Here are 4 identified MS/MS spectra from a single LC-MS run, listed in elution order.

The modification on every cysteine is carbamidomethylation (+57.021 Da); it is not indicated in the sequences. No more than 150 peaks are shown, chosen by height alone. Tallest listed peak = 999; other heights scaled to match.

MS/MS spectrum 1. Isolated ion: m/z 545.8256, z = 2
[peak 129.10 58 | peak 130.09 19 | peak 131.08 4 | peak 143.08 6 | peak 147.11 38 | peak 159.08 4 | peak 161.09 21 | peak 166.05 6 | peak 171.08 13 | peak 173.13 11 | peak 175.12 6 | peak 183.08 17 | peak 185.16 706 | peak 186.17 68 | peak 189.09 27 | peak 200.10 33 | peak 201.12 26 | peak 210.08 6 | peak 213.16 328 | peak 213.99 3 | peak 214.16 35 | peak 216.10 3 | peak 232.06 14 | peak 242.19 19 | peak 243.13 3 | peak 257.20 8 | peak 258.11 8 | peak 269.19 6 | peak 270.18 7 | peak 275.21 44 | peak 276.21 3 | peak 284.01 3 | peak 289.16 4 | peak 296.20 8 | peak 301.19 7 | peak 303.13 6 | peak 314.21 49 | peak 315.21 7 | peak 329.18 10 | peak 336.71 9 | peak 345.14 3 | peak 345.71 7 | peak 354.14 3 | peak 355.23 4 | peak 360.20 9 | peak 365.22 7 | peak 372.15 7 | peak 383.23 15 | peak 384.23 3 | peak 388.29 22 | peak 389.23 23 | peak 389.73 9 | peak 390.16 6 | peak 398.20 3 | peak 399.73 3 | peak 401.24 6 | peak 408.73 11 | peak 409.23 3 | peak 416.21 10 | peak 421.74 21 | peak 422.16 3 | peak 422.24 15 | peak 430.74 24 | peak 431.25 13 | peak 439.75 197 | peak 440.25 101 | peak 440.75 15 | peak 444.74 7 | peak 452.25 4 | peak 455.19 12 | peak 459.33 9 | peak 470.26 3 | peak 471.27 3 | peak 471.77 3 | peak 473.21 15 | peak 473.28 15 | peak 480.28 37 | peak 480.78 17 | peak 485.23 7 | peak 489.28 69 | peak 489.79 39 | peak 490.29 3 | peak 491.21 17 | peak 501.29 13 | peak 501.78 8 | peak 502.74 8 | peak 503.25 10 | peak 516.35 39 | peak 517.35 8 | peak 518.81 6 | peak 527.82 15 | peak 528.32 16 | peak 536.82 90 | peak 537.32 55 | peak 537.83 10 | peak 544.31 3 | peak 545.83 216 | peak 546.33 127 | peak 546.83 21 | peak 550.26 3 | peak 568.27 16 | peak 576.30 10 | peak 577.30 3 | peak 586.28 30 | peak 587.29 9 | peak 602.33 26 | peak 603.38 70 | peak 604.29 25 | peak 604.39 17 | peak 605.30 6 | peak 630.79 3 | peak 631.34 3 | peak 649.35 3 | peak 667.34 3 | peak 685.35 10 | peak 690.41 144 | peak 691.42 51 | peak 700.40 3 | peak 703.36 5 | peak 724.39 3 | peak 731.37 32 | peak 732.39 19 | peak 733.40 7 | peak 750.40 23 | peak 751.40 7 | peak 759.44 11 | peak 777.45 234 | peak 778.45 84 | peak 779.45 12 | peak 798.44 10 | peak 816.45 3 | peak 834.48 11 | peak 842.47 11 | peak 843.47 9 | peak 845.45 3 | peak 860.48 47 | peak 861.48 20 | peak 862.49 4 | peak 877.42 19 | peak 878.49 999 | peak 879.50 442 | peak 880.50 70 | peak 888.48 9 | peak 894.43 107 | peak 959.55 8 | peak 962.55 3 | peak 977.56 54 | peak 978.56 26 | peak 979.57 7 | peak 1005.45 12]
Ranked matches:
#1 LVTSSSGALKK (0.99)
Modified residues: none | Molecular formula: C47H87N13O16 | Monoisotopic mass: 1089.6394 Da | Backbone bonds with an ion: 10 of 10 | Protein match: Tubulin epsilon chain (TUBE1, Q9UJT0) | Protein positions: 239-249 | Order not shown by the fragments: none
Peak assignments: y1-H2O 129.10, y1-NH3 130.09, y1 147.11, internal TS-CO 161.09, internal TS-H2O 171.08, internal VT-CO 173.13, a2 185.16, a2 iso1 186.17, internal TS 189.09, internal VT 201.12, b2 213.16, b2 iso1 214.16, internal SGA 216.10, internal LK 242.19, y2-H2O 257.20, y2 275.21, y2 iso1 276.21, b3-H2O 296.20, internal SSGA 303.13, b3 314.21, b3 iso1 315.21, internal SGAL 329.18, y7-H2O^2 336.71, y7^2 345.71, b4-H2O 383.23, b4-H2O iso1 384.23, y3 388.29, y8^2 389.23, y8^2 iso1 389.73, b4 401.24, y9-H2O^2 430.74, y9-H2O^2 iso1 431.25, y9^2 439.75, y9^2 iso1 440.25, y9^2 iso2 440.75, y4 459.33, b5-H2O 470.26, y10-H2O^2 480.28, y10-H2O^2 iso1 480.78, y10^2 489.28, y10^2 iso1 489.79, y10^2 iso2 490.29, y5 516.35, y5 iso1 517.35, p-H2O^2 536.82, p-H2O^2 iso1 537.32, p-H2O^2 iso2 537.83, p^2 545.83, p^2 iso1 546.33, p^2 iso2 546.83, y6 603.38, y6 iso1 604.39, b8-H2O 685.35, y7 690.41, y7 iso1 691.42, b8 703.36, y8-H2O 759.44, y8 777.45, y8 iso1 778.45, y8 iso2 779.45, b9-H2O 798.44, b9 816.45, y9-H2O 860.48, y9-H2O iso1 861.48, y9-H2O iso2 862.49, y9 878.49, y9 iso1 879.50, y9 iso2 880.50, y10-H2O 959.55, y10 977.56, y10 iso1 978.56, y10 iso2 979.57

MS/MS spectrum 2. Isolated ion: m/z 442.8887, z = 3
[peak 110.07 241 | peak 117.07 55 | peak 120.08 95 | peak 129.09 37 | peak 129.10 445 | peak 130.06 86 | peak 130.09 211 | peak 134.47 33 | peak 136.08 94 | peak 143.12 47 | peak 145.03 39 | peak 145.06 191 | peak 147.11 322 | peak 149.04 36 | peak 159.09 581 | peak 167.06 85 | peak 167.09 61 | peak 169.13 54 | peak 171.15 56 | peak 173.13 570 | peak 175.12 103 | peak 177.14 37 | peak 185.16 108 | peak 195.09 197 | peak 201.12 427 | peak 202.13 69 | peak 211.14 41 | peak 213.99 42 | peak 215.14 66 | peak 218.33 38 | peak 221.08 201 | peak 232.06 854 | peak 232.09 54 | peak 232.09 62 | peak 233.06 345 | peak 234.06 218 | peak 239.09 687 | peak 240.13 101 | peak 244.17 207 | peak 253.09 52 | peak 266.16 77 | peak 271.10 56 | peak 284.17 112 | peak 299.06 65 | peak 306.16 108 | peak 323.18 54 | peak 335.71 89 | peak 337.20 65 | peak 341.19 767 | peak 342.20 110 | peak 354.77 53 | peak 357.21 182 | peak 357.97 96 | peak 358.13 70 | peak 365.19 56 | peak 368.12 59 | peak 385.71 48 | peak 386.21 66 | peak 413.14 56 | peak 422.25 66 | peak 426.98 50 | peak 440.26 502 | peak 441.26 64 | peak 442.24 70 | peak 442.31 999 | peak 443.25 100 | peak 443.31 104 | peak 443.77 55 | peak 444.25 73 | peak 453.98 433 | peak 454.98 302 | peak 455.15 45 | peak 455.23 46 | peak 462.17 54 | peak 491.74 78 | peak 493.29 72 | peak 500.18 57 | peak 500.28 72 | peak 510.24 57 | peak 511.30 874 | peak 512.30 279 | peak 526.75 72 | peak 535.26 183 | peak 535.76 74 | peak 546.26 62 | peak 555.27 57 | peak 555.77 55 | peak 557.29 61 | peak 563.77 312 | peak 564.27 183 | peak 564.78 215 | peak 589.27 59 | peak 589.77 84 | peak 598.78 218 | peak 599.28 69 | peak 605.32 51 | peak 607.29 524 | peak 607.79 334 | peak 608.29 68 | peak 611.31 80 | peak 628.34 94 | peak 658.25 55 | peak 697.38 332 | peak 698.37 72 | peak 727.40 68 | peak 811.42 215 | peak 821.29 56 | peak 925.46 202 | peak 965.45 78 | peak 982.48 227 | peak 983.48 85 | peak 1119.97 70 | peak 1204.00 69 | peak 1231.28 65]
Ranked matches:
#1 ISGSGNNWAVGHK (0.99)
Modified residues: none | Molecular formula: C57H87N19O18 | Monoisotopic mass: 1325.6476 Da | Backbone bonds with an ion: 12 of 12 | Protein match: Tubulin epsilon chain (TUBE1, Q9UJT0) | Protein positions: 102-114 | Order not shown by the fragments: none
Peak assignments: imm. H 110.07, internal SG-CO 117.07, y1-H2O 129.10, y1-NH3 130.09, internal SG 145.06, y1 147.11, imm. W 159.09, internal GH-CO 167.09, a2 173.13, internal GH 195.09, b2 201.12, b2 iso1 202.13, internal SGS 232.09, b3-H2O 240.13, y2-H2O 266.16, y2 284.17, y3-H2O 323.18, y3 341.19, y3 iso1 342.20, internal AVGH 365.19, y4-H2O 422.25, y4 440.26, y4 iso1 441.26, y9^2 491.74, y5 511.30, y5 iso1 512.30, y10-NH3^2 526.75, y10^2 535.26, y10^2 iso1 535.76, y11^2 563.77, y11^2 iso1 564.27, y12-NH3^2 598.78, y12-NH3^2 iso1 599.28, y12^2 607.29, y12^2 iso1 607.79, y12^2 iso2 608.29, y6 697.38, y7 811.42, y8 925.46, y9-NH3 965.45, y9 982.48

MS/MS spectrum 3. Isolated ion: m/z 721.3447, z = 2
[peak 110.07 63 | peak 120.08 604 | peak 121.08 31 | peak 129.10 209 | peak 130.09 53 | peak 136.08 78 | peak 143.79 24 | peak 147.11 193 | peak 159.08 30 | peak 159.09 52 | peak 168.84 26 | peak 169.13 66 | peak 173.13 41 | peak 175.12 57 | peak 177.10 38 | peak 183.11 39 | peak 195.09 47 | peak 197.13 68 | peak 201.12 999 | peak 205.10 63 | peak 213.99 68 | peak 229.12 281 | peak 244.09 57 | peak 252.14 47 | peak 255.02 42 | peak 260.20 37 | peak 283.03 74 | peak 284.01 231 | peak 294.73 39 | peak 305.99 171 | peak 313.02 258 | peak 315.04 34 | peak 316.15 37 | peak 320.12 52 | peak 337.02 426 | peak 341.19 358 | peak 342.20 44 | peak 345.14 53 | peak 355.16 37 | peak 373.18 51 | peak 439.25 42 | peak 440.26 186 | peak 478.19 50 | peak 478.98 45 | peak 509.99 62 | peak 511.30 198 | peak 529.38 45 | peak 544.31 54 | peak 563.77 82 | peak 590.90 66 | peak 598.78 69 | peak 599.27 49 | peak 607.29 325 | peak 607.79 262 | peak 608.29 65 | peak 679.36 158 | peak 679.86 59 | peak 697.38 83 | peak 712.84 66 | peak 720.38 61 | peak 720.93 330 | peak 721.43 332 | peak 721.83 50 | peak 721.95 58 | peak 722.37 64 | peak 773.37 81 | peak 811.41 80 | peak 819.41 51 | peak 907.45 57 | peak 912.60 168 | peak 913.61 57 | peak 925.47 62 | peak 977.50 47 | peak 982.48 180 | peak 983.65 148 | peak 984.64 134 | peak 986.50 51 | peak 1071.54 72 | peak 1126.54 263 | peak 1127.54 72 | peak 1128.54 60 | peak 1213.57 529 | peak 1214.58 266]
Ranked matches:
#1 DISGSGNNWAVGHK (0.99)
Modified residues: none | Molecular formula: C61H92N20O21 | Monoisotopic mass: 1440.6746 Da | Backbone bonds with an ion: 10 of 13 | Protein match: Tubulin epsilon chain (TUBE1, Q9UJT0) | Protein positions: 101-114 | Order not shown by the fragments: D1-I2, G4-S5, G12-H13
Peak assignments: imm. H 110.07, y1-H2O 129.10, y1-NH3 130.09, y1 147.11, imm. W 159.09, internal GH 195.09, a2 201.12, b2 229.12, b3 316.15, y3 341.19, y3 iso1 342.20, b4-H2O 355.16, y4 440.26, y5 511.30, y11^2 563.77, y12-NH3^2 598.78, y12^2 607.29, y12^2 iso1 607.79, y6 697.38, p-NH3^2 712.84, y7 811.41, y8 925.47, y9 982.48, y11 1126.54, y11 iso1 1127.54, y11 iso2 1128.54, y12 1213.57, y12 iso1 1214.58

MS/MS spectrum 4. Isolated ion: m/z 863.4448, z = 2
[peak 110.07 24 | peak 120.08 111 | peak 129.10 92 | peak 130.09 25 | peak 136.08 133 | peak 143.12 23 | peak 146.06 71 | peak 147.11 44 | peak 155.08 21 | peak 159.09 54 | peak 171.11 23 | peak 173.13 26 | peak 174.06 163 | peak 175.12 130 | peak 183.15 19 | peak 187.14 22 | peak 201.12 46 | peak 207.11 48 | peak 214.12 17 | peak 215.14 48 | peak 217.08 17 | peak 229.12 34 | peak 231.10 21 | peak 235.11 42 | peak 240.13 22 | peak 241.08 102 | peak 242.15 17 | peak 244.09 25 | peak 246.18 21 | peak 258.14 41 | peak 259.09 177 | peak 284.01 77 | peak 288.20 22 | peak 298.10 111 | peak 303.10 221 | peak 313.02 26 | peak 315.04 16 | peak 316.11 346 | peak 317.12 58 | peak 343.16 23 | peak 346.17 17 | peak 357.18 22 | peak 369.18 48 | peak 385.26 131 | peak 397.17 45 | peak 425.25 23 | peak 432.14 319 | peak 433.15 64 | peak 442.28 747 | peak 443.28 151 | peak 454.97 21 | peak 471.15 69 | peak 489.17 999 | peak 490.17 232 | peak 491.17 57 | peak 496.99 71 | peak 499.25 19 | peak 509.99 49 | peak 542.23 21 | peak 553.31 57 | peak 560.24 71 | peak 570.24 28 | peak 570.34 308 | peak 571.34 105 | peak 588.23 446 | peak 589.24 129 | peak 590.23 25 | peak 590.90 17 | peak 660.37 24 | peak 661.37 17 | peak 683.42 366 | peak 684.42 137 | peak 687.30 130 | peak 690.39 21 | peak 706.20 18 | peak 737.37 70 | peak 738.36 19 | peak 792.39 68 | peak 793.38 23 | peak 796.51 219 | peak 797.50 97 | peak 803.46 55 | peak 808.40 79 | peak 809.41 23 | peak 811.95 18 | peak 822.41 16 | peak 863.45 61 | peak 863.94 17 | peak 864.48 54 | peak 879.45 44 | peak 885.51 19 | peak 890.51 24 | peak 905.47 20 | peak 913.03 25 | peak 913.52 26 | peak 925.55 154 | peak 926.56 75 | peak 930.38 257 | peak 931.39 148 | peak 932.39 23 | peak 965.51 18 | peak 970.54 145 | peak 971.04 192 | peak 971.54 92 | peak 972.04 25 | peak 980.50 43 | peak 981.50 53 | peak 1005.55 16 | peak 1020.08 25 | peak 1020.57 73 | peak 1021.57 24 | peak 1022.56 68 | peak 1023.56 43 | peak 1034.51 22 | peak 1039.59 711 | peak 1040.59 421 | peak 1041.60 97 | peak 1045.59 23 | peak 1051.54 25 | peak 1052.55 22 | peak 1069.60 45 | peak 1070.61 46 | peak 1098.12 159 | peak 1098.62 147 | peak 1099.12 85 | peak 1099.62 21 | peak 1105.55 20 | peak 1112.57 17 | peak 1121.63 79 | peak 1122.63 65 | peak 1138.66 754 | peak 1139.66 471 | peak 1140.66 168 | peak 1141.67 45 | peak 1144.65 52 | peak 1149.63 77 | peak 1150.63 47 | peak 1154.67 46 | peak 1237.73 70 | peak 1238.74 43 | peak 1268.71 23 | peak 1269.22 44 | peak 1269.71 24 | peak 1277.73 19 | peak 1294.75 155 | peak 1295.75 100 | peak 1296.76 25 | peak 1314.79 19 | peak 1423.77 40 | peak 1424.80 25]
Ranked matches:
#1 [+42.0106]-MEEGVVNEILQGPLR (0.99)
Modified residues: acetylation on the N-terminus | Molecular formula: C74H124N20O25S | Monoisotopic mass: 1724.8767 Da | Backbone bonds with an ion: 14 of 14 | Protein match: Tubulin epsilon chain (TUBE1, Q9UJT0) | Protein positions: 76-90 | Order not shown by the fragments: none
Peak assignments: a1 146.06, internal GP 155.08, b1 174.06, y1 175.12, internal VN 214.12, internal EE-CO 231.10, internal EE-H2O 241.08, internal LQ 242.15, internal NE 244.09, internal EE 259.09, y2 288.20, internal EEG-H2O 298.10, b2 303.10, internal EEG 316.11, internal EEG iso1 317.12, internal VNE 343.16, internal NEI 357.18, y3 385.26, y4-NH3 425.25, b3 432.14, b3 iso1 433.15, y4 442.28, y4 iso1 443.28, b4-H2O 471.15, b4 489.17, b4 iso1 490.17, b4 iso2 491.17, y5-NH3 553.31, a5 560.24, y5 570.34, y5 iso1 571.34, b5 588.23, b5 iso1 589.24, b5 iso2 590.23, y6 683.42, y6 iso1 684.42, b6 687.30, y7 796.51, y7 iso1 797.50, p^2 863.45, y8 925.55, y8 iso1 926.56, b8 930.38, b8 iso1 931.39, b8 iso2 932.39, y9-NH3 1022.56, y9-NH3 iso1 1023.56, y9 1039.59, y9 iso1 1040.59, y9 iso2 1041.60, y10-NH3 1121.63, y10-NH3 iso1 1122.63, y10 1138.66, y10 iso1 1139.66, y10 iso2 1140.66, y10 iso3 1141.67, y11 1237.73, y12-NH3 1277.73, y12 1294.75, y12 iso1 1295.75, y12 iso2 1296.76

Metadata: This one is from Homo sapiens. The spectra were recorded with HCD fragmentation.